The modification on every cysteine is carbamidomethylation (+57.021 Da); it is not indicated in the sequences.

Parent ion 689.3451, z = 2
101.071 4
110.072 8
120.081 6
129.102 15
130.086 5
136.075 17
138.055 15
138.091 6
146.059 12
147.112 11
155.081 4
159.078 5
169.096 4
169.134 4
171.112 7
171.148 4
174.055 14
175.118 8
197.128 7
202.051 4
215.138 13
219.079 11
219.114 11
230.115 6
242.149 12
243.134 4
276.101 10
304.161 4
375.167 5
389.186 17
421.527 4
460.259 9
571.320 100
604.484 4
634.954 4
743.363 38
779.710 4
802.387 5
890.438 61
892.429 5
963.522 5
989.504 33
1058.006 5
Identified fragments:
571.320	y5
890.438	y8
743.363	y7
989.504	y9
389.186	b4
242.149	b3
219.079	internal AM[+15.9949]
276.101	internal GAM[+15.9949]
175.118	y1
171.112	b2
120.081	F immonium
375.167	internal GAM[+15.9949]V
169.096	internal PA
304.161	y2
Proposed peptide: LGAM[+15.9949]VFGDPAVER (very high)
Monoisotopic mass: 1376.6758 Da
Precursor mass error: -0.1 ppm
Bond coverage: 8 of 12
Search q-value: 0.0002
Observed mass: 1376.676 Da

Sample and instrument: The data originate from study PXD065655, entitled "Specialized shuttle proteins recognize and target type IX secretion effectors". The analysed material came from Flavobacterium johnsoniae. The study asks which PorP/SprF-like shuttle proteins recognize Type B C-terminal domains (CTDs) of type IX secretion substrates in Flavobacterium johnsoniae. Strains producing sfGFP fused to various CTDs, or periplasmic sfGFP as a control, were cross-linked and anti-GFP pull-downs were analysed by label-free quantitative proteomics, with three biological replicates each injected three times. Recorded for this sample: strain: CJ1827 (streptomycin-resistant derivative of ATCC 17061); material: cell lysate; medium: Casitone Yeast Extract (CYE); extract: anti-GFP co-immunoprecipitation after DSSO cross-linking. Proteolysis: trypsin. Instrument of acquisition: Q Exactive Plus. The software merged each recognised isotope cluster into one peak at charge 1.